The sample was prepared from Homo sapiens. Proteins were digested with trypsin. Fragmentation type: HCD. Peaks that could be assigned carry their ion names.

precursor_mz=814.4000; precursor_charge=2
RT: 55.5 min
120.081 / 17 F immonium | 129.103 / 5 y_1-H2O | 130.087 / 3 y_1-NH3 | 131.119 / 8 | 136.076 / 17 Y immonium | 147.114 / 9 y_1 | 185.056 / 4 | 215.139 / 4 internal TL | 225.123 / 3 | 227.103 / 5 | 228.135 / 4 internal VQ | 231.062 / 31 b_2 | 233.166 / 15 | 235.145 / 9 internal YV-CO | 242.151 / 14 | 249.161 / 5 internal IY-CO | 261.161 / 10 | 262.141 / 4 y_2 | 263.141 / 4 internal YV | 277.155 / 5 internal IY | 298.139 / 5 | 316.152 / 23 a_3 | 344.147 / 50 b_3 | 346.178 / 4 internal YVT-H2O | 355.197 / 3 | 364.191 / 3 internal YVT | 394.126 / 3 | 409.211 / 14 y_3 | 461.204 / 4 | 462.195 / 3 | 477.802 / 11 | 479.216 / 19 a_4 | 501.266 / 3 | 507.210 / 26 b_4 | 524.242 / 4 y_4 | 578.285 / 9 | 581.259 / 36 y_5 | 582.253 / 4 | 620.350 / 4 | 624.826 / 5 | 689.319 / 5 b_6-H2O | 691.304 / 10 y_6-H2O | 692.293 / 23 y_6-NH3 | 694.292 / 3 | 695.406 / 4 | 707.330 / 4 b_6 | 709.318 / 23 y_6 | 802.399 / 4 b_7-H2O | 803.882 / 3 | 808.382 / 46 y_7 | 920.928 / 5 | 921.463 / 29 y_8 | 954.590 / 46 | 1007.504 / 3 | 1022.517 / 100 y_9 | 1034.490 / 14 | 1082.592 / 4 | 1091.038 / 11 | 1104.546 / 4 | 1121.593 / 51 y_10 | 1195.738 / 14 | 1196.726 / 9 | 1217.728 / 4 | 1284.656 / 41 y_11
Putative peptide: N(deam)DIYVTLVQGDFDK - confident, 99%
Mods: deamidation on N1
Elemental formula: C73H110N16O26
Theoretical neutral mass: 1626.7777 Da
Precursor error: +4.7 ppm
Matched intensity: 73%
Species: Homo sapiens
Measured neutral mass: 1626.785 Da
Residues the ladder does not order: N1-D2